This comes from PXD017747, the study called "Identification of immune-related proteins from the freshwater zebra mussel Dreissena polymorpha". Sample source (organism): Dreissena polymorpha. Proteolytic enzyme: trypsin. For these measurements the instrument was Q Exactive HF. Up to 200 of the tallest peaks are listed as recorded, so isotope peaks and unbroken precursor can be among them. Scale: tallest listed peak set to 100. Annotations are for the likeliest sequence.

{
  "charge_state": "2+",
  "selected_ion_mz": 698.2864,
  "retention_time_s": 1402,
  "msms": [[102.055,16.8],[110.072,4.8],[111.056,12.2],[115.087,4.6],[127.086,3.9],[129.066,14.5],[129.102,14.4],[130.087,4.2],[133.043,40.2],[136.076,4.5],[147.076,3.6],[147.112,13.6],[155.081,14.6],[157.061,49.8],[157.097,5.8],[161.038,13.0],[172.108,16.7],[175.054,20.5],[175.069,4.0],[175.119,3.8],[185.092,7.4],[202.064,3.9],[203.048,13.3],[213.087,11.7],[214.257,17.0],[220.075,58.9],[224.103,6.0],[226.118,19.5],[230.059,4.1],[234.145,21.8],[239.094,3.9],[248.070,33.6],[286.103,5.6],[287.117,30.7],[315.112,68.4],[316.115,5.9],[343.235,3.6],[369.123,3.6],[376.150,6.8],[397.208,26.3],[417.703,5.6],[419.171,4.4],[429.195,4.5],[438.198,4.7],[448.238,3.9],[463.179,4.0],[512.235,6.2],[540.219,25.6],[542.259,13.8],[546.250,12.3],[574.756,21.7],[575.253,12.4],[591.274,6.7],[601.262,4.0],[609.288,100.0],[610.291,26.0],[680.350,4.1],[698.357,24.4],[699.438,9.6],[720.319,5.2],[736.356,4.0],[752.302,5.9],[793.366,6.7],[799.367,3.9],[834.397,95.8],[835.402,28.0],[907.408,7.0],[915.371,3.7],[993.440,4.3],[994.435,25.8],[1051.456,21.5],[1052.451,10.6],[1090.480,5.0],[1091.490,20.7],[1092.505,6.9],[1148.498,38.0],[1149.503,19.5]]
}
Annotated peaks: [(127.086, "int. PG-CO"), (129.102, "y1-H2O+"), (130.087, "y1-NH3+"), (133.043, "a1+"), (136.076, "Y immonium"), (147.112, "y1+"), (155.081, "int. PG"), (157.097, "int. SP-CO"), (185.092, "int. SP"), (213.087, "int. PD"), (220.075, "a2+"), (226.118, "int. PQ"), (230.059, "b2-H2O+"), (234.145, "y2+"), (248.070, "b2+"), (315.112, "int. PGC(cam)"), (316.115, "int. PGC(cam) iso1"), (376.150, "int. PDY"), (397.208, "y3+"), (417.703, "y7++"), (438.198, "int. PQPD"), (463.179, "int. PDYS"), (512.235, "y4+"), (540.219, "int. PGC(cam)PQ"), (574.756, "y10++"), (575.253, "y10++ iso1"), (591.274, "y5-H2O+"), (601.262, "int. PQPDY"), (609.288, "y5+"), (610.291, "y5+ iso1"), (720.319, "y6-NH3+"), (834.397, "y7+"), (835.402, "y7+ iso1"), (994.435, "y8+"), (1051.456, "y9+"), (1052.451, "y9+ iso1"), (1148.498, "y10+"), (1149.503, "y10+ iso1")]
First choice: C(cam)SPGC(cam)PQPDYSK (0.99)
Elemental formula: C57H86N16O21S2 | Theoretical neutral mass: 1394.5595 Da | Explained intensity: 68% | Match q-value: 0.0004 | Protein: Uncharacterized protein (DPMN_154730, A0A9D4FLN7) | Location: 108-119 | Neutral mass: 1394.558 Da | Order taken from the database: C1-S2, P6-Q7